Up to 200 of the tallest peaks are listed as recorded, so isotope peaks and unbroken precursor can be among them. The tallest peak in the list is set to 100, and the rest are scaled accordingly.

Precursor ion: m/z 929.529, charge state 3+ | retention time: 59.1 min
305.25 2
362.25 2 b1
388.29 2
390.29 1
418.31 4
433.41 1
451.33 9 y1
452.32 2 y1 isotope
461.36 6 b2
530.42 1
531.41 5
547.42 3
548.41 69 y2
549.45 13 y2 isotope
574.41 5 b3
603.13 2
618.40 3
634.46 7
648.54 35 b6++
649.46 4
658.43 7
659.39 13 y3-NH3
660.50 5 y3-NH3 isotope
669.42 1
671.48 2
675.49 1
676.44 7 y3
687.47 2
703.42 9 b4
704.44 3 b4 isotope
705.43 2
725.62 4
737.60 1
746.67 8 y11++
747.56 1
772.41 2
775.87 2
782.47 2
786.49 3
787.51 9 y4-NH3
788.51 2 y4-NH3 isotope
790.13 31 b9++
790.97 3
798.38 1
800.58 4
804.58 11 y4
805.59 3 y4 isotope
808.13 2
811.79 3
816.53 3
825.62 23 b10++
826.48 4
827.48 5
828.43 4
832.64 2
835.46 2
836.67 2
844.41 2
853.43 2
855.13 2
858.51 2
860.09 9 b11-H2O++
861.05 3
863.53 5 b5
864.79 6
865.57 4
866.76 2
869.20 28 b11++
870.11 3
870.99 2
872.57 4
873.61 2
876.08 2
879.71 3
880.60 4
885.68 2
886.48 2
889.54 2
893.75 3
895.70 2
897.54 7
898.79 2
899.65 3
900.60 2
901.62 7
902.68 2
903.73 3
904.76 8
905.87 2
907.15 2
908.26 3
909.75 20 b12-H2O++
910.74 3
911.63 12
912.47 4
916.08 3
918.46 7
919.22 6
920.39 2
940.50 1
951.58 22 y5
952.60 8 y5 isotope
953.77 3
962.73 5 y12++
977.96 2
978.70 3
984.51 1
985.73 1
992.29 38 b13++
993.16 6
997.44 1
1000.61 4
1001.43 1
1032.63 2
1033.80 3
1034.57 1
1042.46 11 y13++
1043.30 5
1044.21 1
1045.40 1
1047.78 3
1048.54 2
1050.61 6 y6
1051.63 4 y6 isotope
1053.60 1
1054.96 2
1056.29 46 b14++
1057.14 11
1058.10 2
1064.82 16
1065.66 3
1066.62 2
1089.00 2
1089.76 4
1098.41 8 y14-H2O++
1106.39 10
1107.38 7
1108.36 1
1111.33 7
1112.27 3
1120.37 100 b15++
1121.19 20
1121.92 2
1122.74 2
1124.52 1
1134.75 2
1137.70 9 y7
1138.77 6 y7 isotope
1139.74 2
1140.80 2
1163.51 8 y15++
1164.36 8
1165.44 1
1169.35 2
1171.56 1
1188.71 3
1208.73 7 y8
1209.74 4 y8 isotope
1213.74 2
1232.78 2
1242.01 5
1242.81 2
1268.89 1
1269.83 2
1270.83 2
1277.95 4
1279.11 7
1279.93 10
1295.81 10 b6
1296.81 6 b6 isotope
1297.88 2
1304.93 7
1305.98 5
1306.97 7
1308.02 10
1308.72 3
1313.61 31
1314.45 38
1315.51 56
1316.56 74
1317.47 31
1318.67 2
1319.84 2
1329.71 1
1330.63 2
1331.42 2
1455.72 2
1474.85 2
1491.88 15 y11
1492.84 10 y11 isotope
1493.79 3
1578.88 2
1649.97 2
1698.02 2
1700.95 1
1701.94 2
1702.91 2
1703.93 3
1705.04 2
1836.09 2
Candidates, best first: {"(tmtpro)-GVLEC(cam)K(tmtpro)PGEASVFQQPK(tmtpro)": "99%"}
Modifications: a TMTpro tag on the N-terminus, carbamidomethylation on C5, a TMTpro tag on K6 and a TMTpro tag on K17 | Elemental formula: C106[13C]21H207N25[15N]6O35S | Backbone bonds with an ion: 14 of 16 | Source protein: Exocyst complex component 2 (EXOC2, Q96KP1) | Species: Homo sapiens | Precursor neutral mass: 2785.565 Da | Order not fixed by the main ion series: P7-E9

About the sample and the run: Source organism: Homo sapiens. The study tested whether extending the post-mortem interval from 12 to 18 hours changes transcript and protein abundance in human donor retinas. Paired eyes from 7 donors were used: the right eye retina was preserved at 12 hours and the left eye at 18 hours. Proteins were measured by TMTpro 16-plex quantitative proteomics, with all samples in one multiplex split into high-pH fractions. Sample conditions: material: retina (macular punch inferior to fovea); mixed in multiplex: post-mortem interval 12 h and 18 h, 7 donors; fraction: high pH fraction 31% acetonitrile. The peptides come from proteins digested with trypsin. The spectra come from Orbitrap Eclipse, and fragmentation was by CID. Fragment masses are of low resolution, good to about 0.5 m/z.